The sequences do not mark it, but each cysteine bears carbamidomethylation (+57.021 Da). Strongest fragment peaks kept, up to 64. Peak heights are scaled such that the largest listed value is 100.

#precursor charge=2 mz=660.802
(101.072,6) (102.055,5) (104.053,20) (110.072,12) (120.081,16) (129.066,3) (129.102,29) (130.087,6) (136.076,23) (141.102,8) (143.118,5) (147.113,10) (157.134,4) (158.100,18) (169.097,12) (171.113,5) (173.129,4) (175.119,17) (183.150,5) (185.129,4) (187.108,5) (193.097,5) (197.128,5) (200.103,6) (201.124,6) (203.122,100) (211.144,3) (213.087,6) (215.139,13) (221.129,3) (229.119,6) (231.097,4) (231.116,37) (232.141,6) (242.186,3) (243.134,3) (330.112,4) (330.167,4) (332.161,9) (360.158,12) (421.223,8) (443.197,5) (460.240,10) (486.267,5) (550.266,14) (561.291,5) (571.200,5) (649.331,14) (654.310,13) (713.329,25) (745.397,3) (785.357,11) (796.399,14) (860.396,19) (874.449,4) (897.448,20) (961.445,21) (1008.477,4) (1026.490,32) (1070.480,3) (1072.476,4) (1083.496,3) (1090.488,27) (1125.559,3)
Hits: {"MVETFYEVM(ox)R": "99%"}
Modified residues: oxidation on M9
Elemental formula: C58H89N13O18S2
Theoretical neutral mass: 1319.5890 Da
Matched intensity: 65%
Bond coverage: 7 of 9
Taxon: Cupriavidus necator
Observed mass: 1319.589 Da
Order taken from the database: M1-V2, V8-M9
Assignments: [(102.06, "imm E"), (104.05, "imm M"), (120.08, "imm F"), (136.08, "imm Y"), (175.12, "y_1"), (201.12, "internal VE-CO"), (203.12, "a_2"), (213.09, "internal ET-H2O"), (229.12, "internal VE"), (231.10, "internal ET"), (231.12, "b_2"), (330.17, "internal VET"), (332.16, "a_3"), (360.16, "b_3"), (421.22, "y_3"), (443.20, "b_4-H2O"), (486.27, "y_4-CH4SO"), (550.27, "y_4"), (649.33, "y_5-CH4SO"), (713.33, "y_5"), (796.40, "y_6-CH4SO"), (860.40, "y_6"), (897.45, "y_7-CH4SO"), (961.45, "y_7"), (1026.49, "y_8-CH4SO"), (1072.48, "y_8-H2O"), (1090.49, "y_8"), (1125.56, "y_9-CH4SO")]

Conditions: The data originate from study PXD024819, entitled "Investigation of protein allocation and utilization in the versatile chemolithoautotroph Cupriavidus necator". Sample organism: Cupriavidus necator H16. Conditions of this sample: strain: H16 (DSM 428); genome: GCA_000009285.2; material: whole cells; setting: chemostat steady state; medium: minimal medium, ammonium limitation (fructose carbon source); dilution rate: 0.25 per hour. Proteolytic enzyme: trypsin. For these measurements the instrument was Q Exactive HF and fragmentation was done by HCD.